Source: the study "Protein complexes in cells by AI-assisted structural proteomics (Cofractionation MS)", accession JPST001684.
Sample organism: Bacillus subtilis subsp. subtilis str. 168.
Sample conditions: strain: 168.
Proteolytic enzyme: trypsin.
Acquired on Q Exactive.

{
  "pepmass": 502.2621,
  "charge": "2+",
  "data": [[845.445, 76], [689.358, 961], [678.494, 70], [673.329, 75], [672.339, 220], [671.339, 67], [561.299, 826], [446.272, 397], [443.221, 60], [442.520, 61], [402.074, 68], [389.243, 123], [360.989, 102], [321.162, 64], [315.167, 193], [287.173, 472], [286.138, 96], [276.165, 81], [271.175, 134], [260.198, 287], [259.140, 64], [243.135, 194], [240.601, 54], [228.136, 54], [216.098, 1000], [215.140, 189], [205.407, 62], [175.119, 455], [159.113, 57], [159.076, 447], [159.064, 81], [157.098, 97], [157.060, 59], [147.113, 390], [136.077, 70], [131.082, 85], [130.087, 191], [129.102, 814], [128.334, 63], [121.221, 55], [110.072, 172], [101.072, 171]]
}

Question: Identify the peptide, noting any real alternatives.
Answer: TGGVQN[Deamidated]GITR 99%

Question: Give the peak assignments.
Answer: 101.072 -> imm Q; 129.102 -> int(GV-CO); 131.082 -> a2; 157.098 -> int(GV); 159.076 -> b2; 175.119 -> y1; 215.140 -> int(IT); 216.098 -> b3; 228.136 -> int(VQ); 259.140 -> y2-NH3; 276.165 -> y2; 286.138 -> int(N[Deamidated]GI); 287.173 -> a4; 315.167 -> b4; 443.221 -> b5; 446.272 -> y4; 561.299 -> y5; 671.339 -> y6-H2O; 689.358 -> y6; 845.445 -> y8

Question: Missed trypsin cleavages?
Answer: Count: 0.

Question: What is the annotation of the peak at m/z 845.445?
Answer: The ion observed at m/z 845.445 is y8. It represents the last 8 residues (GVQNGITR), charge 1+.

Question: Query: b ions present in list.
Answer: b2, b3, b4 and b5.